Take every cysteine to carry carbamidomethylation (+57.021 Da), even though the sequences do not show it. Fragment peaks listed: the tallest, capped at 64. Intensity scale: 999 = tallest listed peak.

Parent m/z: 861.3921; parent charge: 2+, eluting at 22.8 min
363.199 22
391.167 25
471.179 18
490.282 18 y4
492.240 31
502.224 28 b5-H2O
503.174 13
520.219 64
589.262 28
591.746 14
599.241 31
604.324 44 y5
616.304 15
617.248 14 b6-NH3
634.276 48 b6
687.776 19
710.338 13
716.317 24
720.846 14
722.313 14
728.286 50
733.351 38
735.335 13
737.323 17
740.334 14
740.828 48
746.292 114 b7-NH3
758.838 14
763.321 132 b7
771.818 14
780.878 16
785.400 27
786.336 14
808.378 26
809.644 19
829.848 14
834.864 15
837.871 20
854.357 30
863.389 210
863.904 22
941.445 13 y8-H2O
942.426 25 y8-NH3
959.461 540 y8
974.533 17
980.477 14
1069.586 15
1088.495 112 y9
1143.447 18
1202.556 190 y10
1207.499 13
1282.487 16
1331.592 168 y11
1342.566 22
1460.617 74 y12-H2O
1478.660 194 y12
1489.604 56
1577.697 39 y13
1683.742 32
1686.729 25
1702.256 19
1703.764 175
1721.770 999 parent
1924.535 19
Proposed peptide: GSVFENEPEENTLEK, 0.99
Precursor error: -5.5 ppm; Bond coverage: 8 of 14; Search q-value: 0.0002; From protein: NUC153 domain-containing protein (PDIGIT_LOCUS15322, A0A9W4UVA1); Protein positions: 495-509; Precursor neutral mass: 1720.770 Da; Order not fixed by the main ion series: G1-S2, P8-E10, T12-K15

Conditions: Organism(s): Periconia digitata. Recorded for this sample: strain: Y3 (CNCM I-4278); material: mycelium. Cleaved with trypsin. The data come from timsTOF Pro.